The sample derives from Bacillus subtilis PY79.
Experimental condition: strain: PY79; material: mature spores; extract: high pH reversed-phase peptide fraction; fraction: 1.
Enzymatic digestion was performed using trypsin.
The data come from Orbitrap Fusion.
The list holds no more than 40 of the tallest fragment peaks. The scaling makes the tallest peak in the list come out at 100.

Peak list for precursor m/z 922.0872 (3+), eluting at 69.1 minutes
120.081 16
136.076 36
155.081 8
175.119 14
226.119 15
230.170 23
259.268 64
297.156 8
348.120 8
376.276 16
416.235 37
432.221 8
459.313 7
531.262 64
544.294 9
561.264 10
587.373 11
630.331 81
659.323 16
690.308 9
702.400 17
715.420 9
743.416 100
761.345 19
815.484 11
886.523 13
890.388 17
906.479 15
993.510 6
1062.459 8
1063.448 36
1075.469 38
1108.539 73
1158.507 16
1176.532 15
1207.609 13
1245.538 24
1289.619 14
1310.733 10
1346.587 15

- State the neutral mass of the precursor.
  From (m/z − 1.00728) × 3 we get 2763.240 Da.

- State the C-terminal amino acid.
  The residue is arginine (R).

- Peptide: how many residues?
  A total of 22 residues.

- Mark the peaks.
  - F immonium, 120.081
- Y immonium, 136.076
- y1, 175.119
- tag ion, 230.170
- b2, 416.235
- y3, 432.221
- b3, 531.262
- y4, 561.264
- b4, 630.331
- y5, 690.308
- a5, 715.420
- b5, 743.416
- y6, 761.345
- y7, 890.388
- b6, 906.479
- b7, 993.510
- y9, 1075.469
- b8, 1108.539
- y10-CH4SO, 1158.507
- b9, 1207.609
- y11-CH4SO, 1245.538
- y12-CH4SO, 1346.587

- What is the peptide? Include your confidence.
  (tmt)-DADVIYSDVFTSM(ox)GQEAEEQER
Est. probability: 99%

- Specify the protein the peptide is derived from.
  Ornithine carbamoyltransferase (argF, P18186), residues 223 to 244.

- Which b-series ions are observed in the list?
  b2, b3, b4, b5, b6, b7, b8 and b9.

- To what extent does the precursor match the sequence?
  With a calculated m/z of 922.0868, the error comes to +0.5 ppm.

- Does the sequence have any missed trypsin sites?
  Missed cleavages: none.